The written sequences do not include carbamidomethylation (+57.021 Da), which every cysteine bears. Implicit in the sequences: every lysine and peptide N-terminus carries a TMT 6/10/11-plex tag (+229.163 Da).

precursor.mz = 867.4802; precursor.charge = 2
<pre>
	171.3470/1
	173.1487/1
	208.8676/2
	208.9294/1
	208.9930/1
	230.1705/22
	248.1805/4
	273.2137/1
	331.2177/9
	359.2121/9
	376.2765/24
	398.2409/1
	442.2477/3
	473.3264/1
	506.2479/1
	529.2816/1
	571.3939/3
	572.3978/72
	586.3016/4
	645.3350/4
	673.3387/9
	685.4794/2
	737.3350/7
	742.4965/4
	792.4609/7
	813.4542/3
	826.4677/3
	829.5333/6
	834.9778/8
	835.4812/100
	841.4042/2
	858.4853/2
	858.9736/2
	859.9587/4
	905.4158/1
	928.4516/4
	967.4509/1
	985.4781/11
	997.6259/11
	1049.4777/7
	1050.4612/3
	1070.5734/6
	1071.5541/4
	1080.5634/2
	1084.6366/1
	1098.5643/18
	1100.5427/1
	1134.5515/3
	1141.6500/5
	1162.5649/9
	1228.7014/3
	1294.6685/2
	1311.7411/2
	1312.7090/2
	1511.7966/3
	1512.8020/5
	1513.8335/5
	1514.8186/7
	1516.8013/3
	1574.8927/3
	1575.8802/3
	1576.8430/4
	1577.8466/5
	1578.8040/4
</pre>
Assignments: tag ion at 230.1705, a1 at 331.2177, b1 at 359.2121, y1 at 376.2765, b2-CH4SO at 442.2477, b2 at 506.2479, b3-CH4SO at 529.2816, y3 at 572.3978, b4-CH4SO at 586.3016, b5-CH4SO at 673.3387, y4 at 685.4794, b5 at 737.3350, y5 at 742.4965, y6 at 829.5333, parent-CH4SO(2+) at 835.4812, parent-H2O(2+) at 858.4853, parent-NH3(2+) at 858.9736, b7 at 905.4158, b8-CH4SO at 928.4516, b9-CH4SO at 985.4781, y8 at 997.6259, b9 at 1049.4777, b10-CH4SO at 1098.5643, b10 at 1162.5649, y11 at 1228.7014, y12-CH4SO at 1311.7411
First choice: EM(+15.99)SGSPASGIPVK (99%)
Modifications: oxidation on M2
Chemical formula: C69[13C]8H130N16[15N]2O24S
Error: +1.3 ppm
Share of listed intensity explained: 73%
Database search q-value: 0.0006
Stretches of unproven order: S3-S5, P6-A7, P11-V12

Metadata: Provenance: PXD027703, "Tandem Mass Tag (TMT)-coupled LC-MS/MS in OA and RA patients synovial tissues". Derived from Homo sapiens. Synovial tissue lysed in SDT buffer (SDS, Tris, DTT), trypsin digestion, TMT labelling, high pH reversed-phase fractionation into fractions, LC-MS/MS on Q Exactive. Experimental condition: run type: fraction series; material: synovial tissue; mixed groups: rheumatoid arthritis pools and osteoarthritis pools; extract: high pH reversed-phase peptide fraction. For digestion, trypsin was used. Fragmentation: HCD; instrument: Q Exactive.